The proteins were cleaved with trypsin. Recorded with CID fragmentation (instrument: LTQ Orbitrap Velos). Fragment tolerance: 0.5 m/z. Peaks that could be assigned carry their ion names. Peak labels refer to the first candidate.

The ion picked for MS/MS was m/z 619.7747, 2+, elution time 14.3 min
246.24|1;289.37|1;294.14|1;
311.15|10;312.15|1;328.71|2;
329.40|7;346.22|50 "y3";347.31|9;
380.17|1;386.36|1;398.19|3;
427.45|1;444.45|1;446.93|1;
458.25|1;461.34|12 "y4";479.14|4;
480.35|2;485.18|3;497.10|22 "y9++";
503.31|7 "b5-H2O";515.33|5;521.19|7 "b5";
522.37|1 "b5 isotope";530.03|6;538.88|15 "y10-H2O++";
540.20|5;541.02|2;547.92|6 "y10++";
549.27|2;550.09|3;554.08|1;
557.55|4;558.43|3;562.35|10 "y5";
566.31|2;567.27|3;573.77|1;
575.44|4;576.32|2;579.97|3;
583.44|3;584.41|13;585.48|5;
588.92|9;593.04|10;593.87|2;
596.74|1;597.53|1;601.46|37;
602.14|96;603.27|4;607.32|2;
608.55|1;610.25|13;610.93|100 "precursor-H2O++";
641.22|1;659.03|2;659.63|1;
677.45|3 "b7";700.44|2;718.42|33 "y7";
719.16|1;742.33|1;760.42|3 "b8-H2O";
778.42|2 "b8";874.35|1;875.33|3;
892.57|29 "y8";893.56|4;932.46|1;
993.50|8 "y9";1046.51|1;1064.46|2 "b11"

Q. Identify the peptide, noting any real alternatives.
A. SGTTC[Propionamide]VGTDGNR, 90%

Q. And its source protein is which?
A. Carboxypeptidase M14A (HYQ45_017029, A0A8I3AG00), residues 250 to 261 (not unique: other genes encoding it, 2).

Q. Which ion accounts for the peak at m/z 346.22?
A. The identity of the m/z 346.22 peak is y3: the last 3 residues (GNR), charge 1+.

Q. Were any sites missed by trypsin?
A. The peptide contains none.

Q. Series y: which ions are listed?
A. y3, y4, y5, y7, y8, y9 and y10.